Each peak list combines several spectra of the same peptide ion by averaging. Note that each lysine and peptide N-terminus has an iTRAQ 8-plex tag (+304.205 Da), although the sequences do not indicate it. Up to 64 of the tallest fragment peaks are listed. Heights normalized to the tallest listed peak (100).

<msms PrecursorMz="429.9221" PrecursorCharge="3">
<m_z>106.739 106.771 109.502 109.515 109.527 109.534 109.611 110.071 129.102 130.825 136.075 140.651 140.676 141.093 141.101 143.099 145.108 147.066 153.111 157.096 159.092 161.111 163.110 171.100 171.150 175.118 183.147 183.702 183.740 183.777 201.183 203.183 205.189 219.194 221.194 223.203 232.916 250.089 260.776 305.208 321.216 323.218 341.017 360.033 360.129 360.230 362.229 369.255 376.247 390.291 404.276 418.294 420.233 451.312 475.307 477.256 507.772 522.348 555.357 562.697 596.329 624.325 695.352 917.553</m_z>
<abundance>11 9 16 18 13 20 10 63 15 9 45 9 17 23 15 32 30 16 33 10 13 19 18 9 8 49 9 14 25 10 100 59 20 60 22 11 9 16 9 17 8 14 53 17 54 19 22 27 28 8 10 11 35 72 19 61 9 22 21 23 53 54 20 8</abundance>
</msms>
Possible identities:
1. DGFAAAK: 0.99
Modified residues: only the fixed ones
Calculated monoisotopic mass: 1286.7444 Da
Matched intensity: 21%
From protein: Probable ribose-5-phosphate isomerase 3, chloroplastic (RPI3, Q9S726)
Location: 236-242
Protein's organism: Arabidopsis thaliana
Order not shown by the fragments: none
Identified fragments: 305.208 = intact tag | 420.233 = b(1) | 451.312 = y(1) | 477.256 = b(2) | 522.348 = y(2) | 596.329 = a(3) | 624.325 = b(3) | 695.352 = b(4)

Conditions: The biological material was derived from Arabidopsis thaliana. Tandem mass spectra were obtained by HCD.